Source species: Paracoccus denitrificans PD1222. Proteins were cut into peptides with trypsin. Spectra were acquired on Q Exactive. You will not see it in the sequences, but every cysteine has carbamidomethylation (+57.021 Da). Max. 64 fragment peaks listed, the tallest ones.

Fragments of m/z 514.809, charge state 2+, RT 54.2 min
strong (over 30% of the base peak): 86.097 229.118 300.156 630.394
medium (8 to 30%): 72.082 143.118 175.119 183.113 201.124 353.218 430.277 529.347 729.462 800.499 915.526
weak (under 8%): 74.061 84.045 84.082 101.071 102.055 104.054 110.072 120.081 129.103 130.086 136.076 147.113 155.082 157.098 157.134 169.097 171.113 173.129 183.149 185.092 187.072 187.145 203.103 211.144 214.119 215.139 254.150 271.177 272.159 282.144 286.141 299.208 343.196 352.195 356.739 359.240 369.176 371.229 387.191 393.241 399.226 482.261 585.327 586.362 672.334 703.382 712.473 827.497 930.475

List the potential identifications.
IDAVTVAAIR, probability 99%

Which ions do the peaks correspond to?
{"immonium L/I": 86.097, "y6+": 630.394, "b2+": 229.118, "b3+": 300.156, "y8+": 800.499, "a2+": 201.124, "y9+": 915.526, "y7+": 729.462, "y1+": 175.119, "int AV-CO": 143.118, "y5+": 529.347, "y4+": 430.277, "immonium V": 72.082, "a4+": 371.229, "int AV": 171.113, "y3+": 359.240, "a3+": 272.159, "int DAV": 286.141, "int DA": 187.072, "immonium T": 74.061, "y2-NH3+": 271.177, "int TVAA": 343.196, "b5-H2O+": 482.261, "b3-H2O+": 282.144, "b4+": 399.226}